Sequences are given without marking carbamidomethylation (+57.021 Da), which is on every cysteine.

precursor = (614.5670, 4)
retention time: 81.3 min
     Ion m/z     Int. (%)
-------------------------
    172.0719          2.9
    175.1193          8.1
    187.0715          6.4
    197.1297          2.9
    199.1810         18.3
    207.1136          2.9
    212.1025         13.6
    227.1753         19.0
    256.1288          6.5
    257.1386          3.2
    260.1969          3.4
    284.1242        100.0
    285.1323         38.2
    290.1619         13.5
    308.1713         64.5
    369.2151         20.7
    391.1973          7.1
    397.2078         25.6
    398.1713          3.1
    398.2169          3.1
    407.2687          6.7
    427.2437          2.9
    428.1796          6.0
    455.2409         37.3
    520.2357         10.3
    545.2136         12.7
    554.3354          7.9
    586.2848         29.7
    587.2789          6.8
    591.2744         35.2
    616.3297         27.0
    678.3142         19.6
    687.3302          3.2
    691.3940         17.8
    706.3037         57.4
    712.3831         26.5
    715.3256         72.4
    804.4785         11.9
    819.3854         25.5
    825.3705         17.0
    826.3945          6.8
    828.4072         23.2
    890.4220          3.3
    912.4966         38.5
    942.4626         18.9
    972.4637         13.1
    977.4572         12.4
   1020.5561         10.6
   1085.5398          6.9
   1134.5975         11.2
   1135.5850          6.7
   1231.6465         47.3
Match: AVHFMELPGEIPNSELHFFIK
Probability: 99%
Elemental formula: C116H171N27O30S
Calculated mass: 2454.2406 Da
Precursor mass error: -0.7 ppm
Cleavages seen: 13 of 20
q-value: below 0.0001
Fragment assignments: 187.07 is int(GE); 212.10 is int(PN); 260.20 is y2; 284.12 is int(PGE); 290.16 is b3-18; 308.17 is b3; 397.21 is int(ELPG); 398.22 is int(LHF); 407.27 is y3; 427.24 is a4; 428.18 is int(PNSE); 455.24 is b4; 554.34 is y4; 586.28 is b5; 616.33 is y10^2; 687.33 is a6; 691.39 is y5; 715.33 is b6; 804.48 is y6; 826.39 is b15^2; 828.41 is b7; 942.46 is b17-18^2; 1020.56 is y8; 1134.60 is y9; 1231.65 is y10

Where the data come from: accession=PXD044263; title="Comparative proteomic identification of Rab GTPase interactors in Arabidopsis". Sampled organism(s): Arabidopsis thaliana. Sample conditions: strain: Col-0; material: roots; treatment: naphthyl acetic acid; dose: 5 µM; time: 3 days after treatment (17 days growth); medium: 0.3x Murashige and Skoog, 1% sucrose, liquid; extract: anti-GFP co-immunoprecipitation of crosslinked microsomes. Cleaved with trypsin. Data acquired on Q Exactive.